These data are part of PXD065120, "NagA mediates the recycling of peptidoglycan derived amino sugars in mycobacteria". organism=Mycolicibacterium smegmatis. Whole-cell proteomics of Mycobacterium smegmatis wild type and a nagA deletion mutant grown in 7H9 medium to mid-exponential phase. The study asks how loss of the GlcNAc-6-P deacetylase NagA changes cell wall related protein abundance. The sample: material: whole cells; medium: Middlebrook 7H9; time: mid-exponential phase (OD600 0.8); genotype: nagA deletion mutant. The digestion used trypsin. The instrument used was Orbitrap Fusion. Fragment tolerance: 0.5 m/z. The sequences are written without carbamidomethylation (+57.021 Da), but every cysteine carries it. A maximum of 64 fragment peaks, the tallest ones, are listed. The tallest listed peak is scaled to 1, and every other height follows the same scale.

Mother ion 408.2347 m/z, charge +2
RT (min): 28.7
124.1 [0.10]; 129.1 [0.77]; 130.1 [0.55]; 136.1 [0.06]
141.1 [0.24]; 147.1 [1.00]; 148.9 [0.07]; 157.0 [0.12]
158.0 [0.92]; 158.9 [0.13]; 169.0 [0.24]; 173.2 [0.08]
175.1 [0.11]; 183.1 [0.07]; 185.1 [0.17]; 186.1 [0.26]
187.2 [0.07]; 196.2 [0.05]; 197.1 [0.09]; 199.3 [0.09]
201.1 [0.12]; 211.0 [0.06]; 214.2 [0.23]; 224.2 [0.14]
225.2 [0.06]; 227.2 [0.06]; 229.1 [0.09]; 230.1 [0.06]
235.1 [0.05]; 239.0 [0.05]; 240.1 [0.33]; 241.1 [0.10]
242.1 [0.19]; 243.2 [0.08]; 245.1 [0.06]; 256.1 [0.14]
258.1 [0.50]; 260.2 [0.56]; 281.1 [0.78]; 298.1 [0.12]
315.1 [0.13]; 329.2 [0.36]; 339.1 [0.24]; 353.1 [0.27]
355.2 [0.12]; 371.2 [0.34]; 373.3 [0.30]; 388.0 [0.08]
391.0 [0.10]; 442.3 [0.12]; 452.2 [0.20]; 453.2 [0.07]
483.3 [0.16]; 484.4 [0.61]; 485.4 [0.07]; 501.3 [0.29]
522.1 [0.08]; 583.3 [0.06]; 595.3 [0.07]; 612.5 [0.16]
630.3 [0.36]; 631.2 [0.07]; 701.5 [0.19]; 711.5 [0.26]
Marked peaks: 147.1 [y1] | 260.2 [y2] | 373.3 [y3] | 501.3 [y4] | 630.3 [y5] | 701.5 [y6] | 186.1 [b2] | 315.1 [b3] | 129.1 [y1-H2O] | 355.2 [y3-H2O] | 169.0 [b2-NH3] | 298.1 [b3-NH3] | 158.0 [a2] | 631.2 [y5+i]
Interpretation: NAEQLLK (secure, 99%)
Mods: none | Chemical formula: C35H62N10O12 | Precursor mass error: -0.0 ppm | Share of listed intensity explained: 39% | Observed mass: 814.455 Da